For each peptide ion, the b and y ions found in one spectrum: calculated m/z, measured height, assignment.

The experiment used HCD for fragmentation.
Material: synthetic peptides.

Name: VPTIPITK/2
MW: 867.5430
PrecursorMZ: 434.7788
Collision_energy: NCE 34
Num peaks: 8
147.113 25 y1
197.128 17 b2
248.160 30 y2
385.245 54 y7^2
458.297 100 y4
571.381 27 y5
672.429 39 y6
769.482 17 y7

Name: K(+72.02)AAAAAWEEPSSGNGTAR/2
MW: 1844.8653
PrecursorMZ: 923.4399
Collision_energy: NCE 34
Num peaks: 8
175.119 21 y1
272.160 32 b2
343.198 84 b3
404.225 100 y4
414.235 34 b4
485.272 21 b5
556.309 9 b6
750.342 6 b15^2

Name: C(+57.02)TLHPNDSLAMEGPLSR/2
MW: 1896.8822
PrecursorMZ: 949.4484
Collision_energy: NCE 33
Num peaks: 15
175.119 19 y1
262.086 10 b2
375.170 8 b3
472.288 5 y4
512.229 24 b4
529.309 18 y5
658.352 4 y6
762.367 11 y14^2
789.392 4 y7
860.429 6 y8
1060.546 15 y10
1175.573 9 y11
1289.615 9 y12
1386.668 100 y13
1523.727 5 y14

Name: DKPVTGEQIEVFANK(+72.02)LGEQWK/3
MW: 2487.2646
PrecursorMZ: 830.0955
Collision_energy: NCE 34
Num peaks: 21
147.113 72 y1
244.129 23 b2
333.192 45 y2
341.182 12 b3
364.185 13 b7^2
428.214 18 b8^2
461.251 19 y3
590.293 14 y4
647.315 100 y5
727.362 22 b7
760.399 94 y6
855.421 47 b8
960.515 29 y7
968.505 24 b9
1074.552 59 y18^2
1074.558 59 y8
1097.547 72 b10
1145.595 39 y9
1196.616 44 b11
1292.663 25 y10
1528.764 20 b14

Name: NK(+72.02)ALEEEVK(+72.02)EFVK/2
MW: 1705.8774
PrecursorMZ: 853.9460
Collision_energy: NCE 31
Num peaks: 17
147.113 12 y1
246.181 8 y2
315.166 100 b2
386.203 53 b3
393.250 5 y3
522.292 11 y4
540.285 16 y8^2
593.304 1 b9^2
628.330 5 b5
722.408 17 y5
757.373 9 b6
821.477 8 y6
950.519 5 y7
1079.562 26 y8
1208.604 29 y9
1321.689 19 y10
1392.726 35 y11

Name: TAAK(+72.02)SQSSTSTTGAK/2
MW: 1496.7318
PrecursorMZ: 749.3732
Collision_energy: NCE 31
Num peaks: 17
147.113 46 y1
173.092 55 b2
218.150 10 y2
244.129 17 b3
275.171 22 y3
444.245 11 b4
477.267 2 y5
511.243 4 b10^2
640.802 15 b13^2
752.378 29 y8
839.411 50 y9
967.469 29 y10
1021.480 7 b10
1054.501 100 y11
1254.617 35 y12
1325.654 26 y13
1351.634 2 b14

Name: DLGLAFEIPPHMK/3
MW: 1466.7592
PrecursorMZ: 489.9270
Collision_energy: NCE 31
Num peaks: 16
147.113 19 y1
229.118 24 b2
278.153 6 y2
286.140 18 b3
305.163 8 y5^2
399.224 4 b4
415.212 16 y3
470.261 7 b5
512.265 14 y4
609.318 100 y5
617.329 4 b6
722.402 17 y6
746.372 1 b7
851.444 12 y7
998.513 3 y8
1069.550 10 y9

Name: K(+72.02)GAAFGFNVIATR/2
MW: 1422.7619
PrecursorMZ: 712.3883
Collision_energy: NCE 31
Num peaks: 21
175.119 27 y1
258.145 38 b2
276.167 6 y2
329.182 100 b3
347.204 20 y3
400.219 24 b4
433.214 2 b8^2
460.288 16 y4
547.287 6 b5
559.356 7 y5
604.309 2 b6
673.399 14 y6
751.377 1 b7
820.468 16 y7
865.420 2 b8
877.489 72 y8
964.489 2 b9
1024.557 55 y9
1095.595 44 y10
1166.632 19 y11
1223.653 25 y12

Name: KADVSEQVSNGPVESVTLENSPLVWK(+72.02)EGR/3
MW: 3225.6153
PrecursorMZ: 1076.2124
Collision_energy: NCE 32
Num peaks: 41
175.119 51 y1
200.139 6 b2
232.140 24 y2
315.166 6 b3
361.183 16 y3
414.235 14 b4
429.222 3 b8^2
501.267 1 b5
528.795 1 y8^2
529.759 6 b10^2
561.299 50 y4
630.309 17 b6
656.331 16 b13^2
720.852 16 b14^2
747.378 100 y5
758.368 28 b7
764.368 10 b15^2
846.447 30 y6
857.436 56 b8
864.426 14 b17^2
920.968 4 b18^2
944.468 25 b9
959.531 9 y7
985.489 18 b19^2
1008.026 2 y17^2
1056.584 69 y8
1086.027 8 b21^2
1115.533 7 b11
1142.084 7 y20^2
1143.616 45 y9
1191.095 5 b23^2
1212.585 3 b12
1240.629 21 b24^2
1257.659 27 y10
1311.654 4 b13
1386.701 19 y11
1499.785 9 y12
1526.759 2 b28^2
1527.729 5 b15
1600.833 22 y13
1626.797 13 b16

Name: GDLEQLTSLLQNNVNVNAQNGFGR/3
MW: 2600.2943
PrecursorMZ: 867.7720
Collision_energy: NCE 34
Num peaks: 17
175.119 59 y1
232.140 21 y2
286.140 16 b3
415.182 10 b4
436.230 10 y4
543.241 9 b5
550.273 16 y5
656.325 9 b6
678.332 23 y6
749.369 25 y7
863.412 60 y8
879.456 56 y16^2
957.489 8 b9
962.480 30 y9
1076.523 100 y10
1175.592 12 y11
1289.635 12 y12